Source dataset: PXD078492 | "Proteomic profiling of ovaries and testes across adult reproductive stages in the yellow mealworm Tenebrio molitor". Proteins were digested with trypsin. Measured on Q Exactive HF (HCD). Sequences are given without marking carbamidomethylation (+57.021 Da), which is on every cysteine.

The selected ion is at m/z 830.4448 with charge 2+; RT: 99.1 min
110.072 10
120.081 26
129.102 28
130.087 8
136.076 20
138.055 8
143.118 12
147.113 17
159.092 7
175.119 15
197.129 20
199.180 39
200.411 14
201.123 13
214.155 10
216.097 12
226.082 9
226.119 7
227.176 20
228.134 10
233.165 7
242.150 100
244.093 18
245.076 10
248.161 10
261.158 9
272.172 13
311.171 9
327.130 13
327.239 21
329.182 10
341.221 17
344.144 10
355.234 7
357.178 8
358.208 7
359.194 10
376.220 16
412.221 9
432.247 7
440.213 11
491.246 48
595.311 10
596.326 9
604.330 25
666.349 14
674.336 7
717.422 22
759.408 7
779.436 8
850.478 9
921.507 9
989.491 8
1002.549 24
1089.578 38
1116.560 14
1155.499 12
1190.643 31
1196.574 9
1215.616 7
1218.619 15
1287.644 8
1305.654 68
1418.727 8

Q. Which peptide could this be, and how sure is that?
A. AGLISESGDILIDQTK, high, 99%

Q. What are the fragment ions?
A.
- y1, 147.113
- y2, 248.161
- y3, 376.220
- y4, 491.246
- y5, 604.330
- y9, 1002.549
- y10, 1089.578
- y11, 1218.619
- y12, 1305.654
- y13, 1418.727
- b3, 242.150
- b4, 355.234
- y1-H2O, 129.102
- y1-NH3, 130.087
- y3-H2O, 358.208
- y3-NH3, 359.194
- y12-H2O, 1287.644
- a3, 214.155
- a4, 327.239
- LI-CO internal, 199.180
- IS internal, 201.123
- DQ-CO internal, 216.097
- LI internal, 227.176
- DQ internal, 244.093
- IDQ internal, 357.178